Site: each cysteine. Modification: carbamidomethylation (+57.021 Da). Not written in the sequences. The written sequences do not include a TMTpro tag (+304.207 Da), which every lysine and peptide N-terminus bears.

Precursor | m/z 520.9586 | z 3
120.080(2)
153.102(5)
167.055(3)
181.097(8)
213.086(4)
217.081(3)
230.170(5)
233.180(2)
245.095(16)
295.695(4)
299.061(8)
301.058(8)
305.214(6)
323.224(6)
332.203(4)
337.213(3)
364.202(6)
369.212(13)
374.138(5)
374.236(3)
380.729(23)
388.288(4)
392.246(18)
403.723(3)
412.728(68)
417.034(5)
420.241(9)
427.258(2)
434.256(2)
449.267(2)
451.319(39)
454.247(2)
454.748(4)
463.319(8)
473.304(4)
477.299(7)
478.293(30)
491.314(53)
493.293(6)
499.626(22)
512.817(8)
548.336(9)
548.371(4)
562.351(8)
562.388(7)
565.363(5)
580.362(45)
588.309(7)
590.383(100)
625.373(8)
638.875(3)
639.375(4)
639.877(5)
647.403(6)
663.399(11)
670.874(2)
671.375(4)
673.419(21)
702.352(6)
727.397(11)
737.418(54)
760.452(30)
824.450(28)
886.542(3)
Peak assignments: 451.32 y1, 580.36 y2, 727.40 y3, 364.20 y3²⁺, 824.45 y4, 412.73 y4²⁺, 392.25 b1, 491.31 b2, 590.38 b3, 737.42 b4, 562.35 y2-H2O, 663.40 y3-CH4SO, 332.20 y3-CH4SO²⁺, 760.45 y4-CH4SO, 380.73 y4-CH4SO²⁺, 403.72 y4-H2O²⁺, 473.30 b2-H2O, 673.42 b4-CH4SO, 463.32 a2, 562.39 a3, 499.63 precursor-CH4SO³⁺, 245.10 int(M(+15.99)P), 374.14 int(PM(+15.99)E), 305.21 intact tag
Possible identities:
1. SVVM(+15.99)PM(+15.99)EK, very high, 99%
Modified residues: oxidation on M4 and oxidation on M6 | Calculated mass: 1559.8548 Da | Precursor mass error: -0.6 ppm | Explained intensity: 73% | Bond coverage: 7 of 7 | Protein: Rab GTPase-binding effector protein 1 (RABEP1, Q15276) | Neutral mass: 1559.854 Da | Order not fixed by the main ion series: none

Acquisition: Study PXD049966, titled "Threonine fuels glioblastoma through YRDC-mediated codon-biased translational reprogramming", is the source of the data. Sample organism: Homo sapiens. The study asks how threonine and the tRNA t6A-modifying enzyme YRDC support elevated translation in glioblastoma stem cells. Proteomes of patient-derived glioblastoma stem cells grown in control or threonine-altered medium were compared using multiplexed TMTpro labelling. Sample details: strain: GSC456; material: glioblastoma stem cells; health: glioblastoma; fraction: 04. The protein sample was treated with trypsin for digestion. Run on Orbitrap Fusion Lumos, fragmented with HCD.